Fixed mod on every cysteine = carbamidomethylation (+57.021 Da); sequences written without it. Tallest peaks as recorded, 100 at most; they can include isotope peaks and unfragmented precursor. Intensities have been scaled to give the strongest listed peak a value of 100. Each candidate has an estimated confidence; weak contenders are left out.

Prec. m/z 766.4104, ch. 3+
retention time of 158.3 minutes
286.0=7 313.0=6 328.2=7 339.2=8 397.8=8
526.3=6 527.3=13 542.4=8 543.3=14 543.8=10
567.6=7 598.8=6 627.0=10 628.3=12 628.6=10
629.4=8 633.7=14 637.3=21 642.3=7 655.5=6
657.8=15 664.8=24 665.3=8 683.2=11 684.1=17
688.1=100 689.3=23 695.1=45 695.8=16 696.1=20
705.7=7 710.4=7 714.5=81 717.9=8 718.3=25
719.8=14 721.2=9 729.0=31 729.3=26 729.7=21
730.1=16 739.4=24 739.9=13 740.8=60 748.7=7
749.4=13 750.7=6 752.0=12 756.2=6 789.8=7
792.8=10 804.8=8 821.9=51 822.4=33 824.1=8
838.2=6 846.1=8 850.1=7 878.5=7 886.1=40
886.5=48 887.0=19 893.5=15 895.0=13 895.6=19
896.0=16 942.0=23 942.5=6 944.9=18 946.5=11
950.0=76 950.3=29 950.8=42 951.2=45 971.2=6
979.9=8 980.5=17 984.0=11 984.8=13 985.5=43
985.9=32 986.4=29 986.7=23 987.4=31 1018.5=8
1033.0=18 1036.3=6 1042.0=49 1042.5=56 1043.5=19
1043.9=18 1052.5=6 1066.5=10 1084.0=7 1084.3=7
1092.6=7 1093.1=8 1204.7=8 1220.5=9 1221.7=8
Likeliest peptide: ITLAQQWQAGDSIWSRPAIR 0.99
Mods: none
Bonds covered: 7 of 19
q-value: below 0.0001
Species: Escherichia coli
Measured neutral mass: 2296.209 Da
Annotation:
- 328.2: b3
- 527.3: b5
- 637.3: b6-18
- 655.5: b6
- 664.8: y12^2
- 695.1: y18^3
- 729.0: y13^2 or y19^3
- 821.9: y14^2
- 886.1: y15^2
- 950.0: y16^2
- 980.5: y8-18
- 985.5: y17^2
- 1042.5: y18^2
- 1092.6: y19^2

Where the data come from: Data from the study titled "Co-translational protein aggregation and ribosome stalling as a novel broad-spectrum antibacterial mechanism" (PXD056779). Derived from Escherichia coli. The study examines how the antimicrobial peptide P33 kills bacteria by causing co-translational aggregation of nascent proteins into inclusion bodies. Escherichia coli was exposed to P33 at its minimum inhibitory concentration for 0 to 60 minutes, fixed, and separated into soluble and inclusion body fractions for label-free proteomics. Experimental condition: material: cells. The digesting enzyme was trypsin. Instrument used: LTQ Orbitrap Elite. Expect fragment mass errors of up to 0.5 m/z.